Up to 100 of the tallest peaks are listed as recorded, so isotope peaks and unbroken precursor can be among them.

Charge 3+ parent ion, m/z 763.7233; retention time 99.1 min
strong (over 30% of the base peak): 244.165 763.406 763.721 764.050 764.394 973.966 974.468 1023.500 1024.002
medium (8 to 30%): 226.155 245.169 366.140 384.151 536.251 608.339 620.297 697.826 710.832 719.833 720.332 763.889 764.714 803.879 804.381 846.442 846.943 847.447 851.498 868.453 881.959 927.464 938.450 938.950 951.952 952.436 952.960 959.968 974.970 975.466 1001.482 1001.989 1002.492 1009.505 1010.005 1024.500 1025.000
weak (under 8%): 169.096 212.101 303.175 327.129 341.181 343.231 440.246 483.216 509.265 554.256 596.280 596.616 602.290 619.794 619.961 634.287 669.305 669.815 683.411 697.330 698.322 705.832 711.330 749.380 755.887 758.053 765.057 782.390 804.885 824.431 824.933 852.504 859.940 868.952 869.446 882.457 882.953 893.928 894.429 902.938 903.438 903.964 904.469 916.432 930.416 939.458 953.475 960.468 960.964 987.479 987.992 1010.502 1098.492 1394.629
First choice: no confident match

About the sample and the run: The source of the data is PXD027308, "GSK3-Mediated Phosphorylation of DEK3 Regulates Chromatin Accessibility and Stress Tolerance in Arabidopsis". organism=Arabidopsis thaliana. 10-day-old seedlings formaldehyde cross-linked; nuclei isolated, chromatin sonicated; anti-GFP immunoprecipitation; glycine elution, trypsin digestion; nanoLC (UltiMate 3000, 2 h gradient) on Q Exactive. Enzymatic digestion was performed using trypsin. Fragmentation by HCD; spectra measured on Q Exactive.